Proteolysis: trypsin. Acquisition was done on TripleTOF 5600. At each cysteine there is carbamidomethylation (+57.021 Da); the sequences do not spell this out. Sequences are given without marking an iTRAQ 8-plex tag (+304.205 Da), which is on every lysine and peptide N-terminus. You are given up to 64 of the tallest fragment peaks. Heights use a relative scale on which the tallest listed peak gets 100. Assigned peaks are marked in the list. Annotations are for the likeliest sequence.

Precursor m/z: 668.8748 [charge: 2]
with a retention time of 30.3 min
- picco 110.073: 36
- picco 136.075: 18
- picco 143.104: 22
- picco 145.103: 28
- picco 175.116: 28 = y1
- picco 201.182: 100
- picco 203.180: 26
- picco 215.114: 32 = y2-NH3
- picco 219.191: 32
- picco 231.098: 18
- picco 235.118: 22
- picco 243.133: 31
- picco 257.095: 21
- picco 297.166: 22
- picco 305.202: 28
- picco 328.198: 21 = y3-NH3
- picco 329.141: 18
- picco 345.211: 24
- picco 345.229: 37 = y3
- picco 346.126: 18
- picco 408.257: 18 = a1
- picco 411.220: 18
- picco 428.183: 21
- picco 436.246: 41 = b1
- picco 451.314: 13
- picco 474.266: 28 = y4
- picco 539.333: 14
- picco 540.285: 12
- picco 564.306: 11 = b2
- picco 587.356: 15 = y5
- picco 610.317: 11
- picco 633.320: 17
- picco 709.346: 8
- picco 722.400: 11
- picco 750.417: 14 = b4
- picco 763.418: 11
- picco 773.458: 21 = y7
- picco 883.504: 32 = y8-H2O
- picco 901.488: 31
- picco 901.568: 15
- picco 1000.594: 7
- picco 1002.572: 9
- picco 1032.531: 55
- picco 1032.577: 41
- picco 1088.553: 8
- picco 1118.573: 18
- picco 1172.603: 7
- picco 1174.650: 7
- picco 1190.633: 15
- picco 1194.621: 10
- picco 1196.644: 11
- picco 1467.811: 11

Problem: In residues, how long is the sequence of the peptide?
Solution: It contains 9 residues.

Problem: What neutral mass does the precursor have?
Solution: A neutral mass of 1335.735 Da follows from (m/z − 1.00728) × 2.

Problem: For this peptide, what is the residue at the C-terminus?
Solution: R = arginine.

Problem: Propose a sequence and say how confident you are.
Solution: MQSVIELGR (confidence 99%)

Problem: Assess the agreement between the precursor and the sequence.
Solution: We calculate m/z 668.8816, so the error is -10.2 ppm.